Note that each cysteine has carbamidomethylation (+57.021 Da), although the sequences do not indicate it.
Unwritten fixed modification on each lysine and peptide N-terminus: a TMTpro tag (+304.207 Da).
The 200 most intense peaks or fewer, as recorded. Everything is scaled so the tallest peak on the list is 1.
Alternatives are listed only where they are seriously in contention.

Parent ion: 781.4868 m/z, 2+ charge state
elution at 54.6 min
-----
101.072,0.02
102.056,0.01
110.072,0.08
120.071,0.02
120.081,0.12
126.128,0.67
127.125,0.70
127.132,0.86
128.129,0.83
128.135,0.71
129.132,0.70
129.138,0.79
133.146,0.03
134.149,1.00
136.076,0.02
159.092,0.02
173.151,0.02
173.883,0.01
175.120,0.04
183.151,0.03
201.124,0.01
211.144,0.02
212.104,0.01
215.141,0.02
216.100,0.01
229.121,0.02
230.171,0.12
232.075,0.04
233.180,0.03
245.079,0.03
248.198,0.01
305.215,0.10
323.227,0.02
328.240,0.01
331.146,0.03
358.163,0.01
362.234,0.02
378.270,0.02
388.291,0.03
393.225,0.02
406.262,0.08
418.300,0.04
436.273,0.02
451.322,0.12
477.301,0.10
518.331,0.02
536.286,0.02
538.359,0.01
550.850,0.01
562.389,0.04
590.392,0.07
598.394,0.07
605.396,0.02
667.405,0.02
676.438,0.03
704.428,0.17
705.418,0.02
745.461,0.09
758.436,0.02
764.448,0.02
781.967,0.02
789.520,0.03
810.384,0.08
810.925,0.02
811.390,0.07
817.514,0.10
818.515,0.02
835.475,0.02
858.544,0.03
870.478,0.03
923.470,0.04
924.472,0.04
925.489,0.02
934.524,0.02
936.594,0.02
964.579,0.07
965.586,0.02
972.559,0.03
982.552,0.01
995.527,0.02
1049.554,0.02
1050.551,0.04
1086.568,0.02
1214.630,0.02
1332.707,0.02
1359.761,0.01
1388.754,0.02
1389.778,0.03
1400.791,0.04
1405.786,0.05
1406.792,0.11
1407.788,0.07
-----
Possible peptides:
#1 TALNLFFK (prob. 0.99)
PTMs: only the fixed ones | Precursor mass error: +4.2 ppm | Intensity explained: 80% | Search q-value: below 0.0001 | Source protein: Coatomer subunit alpha (Copa, Q8CIE6) | Location: 1107-1114 | Organism: Mus musculus | Observed mass: 1560.959 Da
Labelled peaks: 120.081 is immonium F, 126.128 is reporter ion, 127.125 is reporter ion, 127.132 is reporter ion, 128.129 is reporter ion, 128.135 is reporter ion, 129.132 is reporter ion, 129.138 is reporter ion, 133.146 is reporter ion, 134.149 is reporter ion, 305.215 is whole tag, 378.270 is a1, 406.262 is b1, 451.322 is y1, 477.301 is b2, 562.389 is a3, 590.392 is b3, 598.394 is y2, 676.438 is a4, 704.428 is b4, 745.461 is y3, 789.520 is a5, 817.514 is b5, 818.515 is b5 M+1, 858.544 is y4, 964.579 is b6, 965.586 is b6 M+1

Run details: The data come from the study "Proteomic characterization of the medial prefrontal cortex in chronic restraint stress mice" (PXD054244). The sample was taken from Mus musculus. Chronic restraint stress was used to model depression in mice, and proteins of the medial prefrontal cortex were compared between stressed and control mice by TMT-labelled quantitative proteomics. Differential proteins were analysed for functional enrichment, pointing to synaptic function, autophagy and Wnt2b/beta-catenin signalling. Medial prefrontal cortex lysed in SDS buffer with protease inhibitors, reduced with DTT, alkylated with iodoacetamide, acetone precipitated, digested, TMT labelled; LC-MS/MS on Orbitrap Fusion Lumos. Conditions of this sample: material: medial prefrontal cortex. Digestion enzyme: trypsin. Measured on Orbitrap Fusion Lumos.